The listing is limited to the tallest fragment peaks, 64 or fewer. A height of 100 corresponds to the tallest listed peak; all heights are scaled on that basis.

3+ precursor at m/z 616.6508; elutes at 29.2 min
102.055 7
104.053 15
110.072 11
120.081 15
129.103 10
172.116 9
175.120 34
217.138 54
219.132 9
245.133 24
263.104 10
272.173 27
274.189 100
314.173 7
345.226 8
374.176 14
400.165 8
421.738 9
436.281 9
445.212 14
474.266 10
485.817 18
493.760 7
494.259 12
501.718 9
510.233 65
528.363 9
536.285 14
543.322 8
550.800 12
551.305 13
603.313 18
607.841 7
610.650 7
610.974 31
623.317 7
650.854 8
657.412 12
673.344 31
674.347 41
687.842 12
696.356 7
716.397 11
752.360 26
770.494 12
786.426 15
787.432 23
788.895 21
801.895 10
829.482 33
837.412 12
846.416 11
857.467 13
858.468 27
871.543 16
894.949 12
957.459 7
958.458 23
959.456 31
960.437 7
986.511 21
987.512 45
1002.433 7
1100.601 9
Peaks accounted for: 175.12 (y1); 345.23 (y3); 474.27 (y4); 603.31 (y5); 716.40 (y6); 829.48 (y7); 650.85 (y11(2+)); 846.42 (y14(2+)); 510.23 (b8(2+)); 623.32 (b10(2+)); 687.84 (b11(2+)); 752.36 (b12(2+)); 801.90 (b13(2+)); 837.41 (b14(2+)); 1002.43 (b8-NH3); 501.72 (b8-NH3(2+)); 610.65 (prec-H2O(3+)); 610.97 (prec-NH3(3+)); 102.06 (imm(E)); 120.08 (imm(F))
Candidates:
  RDFEREADLIEEVAR (secure)
Formula: C78H126N24O28
Theoretical neutral mass: 1846.9173 Da
Cleavages seen: 9 of 14
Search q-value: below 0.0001
Source protein: Phenylalanine--tRNA ligase beta subunit (pheT, Q728S0)
Protein positions: 455-469
Precursor neutral mass: 1846.931 Da
Residues the ladder does not order: D2-E4, R5-D8
Probable second peptide in the scan: MLEALHFDVR/2 at m/z 615.82, with 245.13 (b2); 274.19 (y2); 374.18 (b3); 445.21 (b4); 536.29 (y4); 673.34 (y5); 786.43 (y6); 857.47 (y7); 957.46 (b8); 986.51 (y8)

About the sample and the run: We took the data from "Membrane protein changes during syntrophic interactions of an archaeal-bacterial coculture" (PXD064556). The study's record names Nitratidesulfovibrio vulgaris str. Hildenborough and Methanococcus maripaludis S2. The sample: material: whole cells; medium: CCMA medium, anaerobic, 37 °C; time: stationary phase. The proteins had been digested by trypsin. Acquired on Orbitrap Exploris 480 with HCD.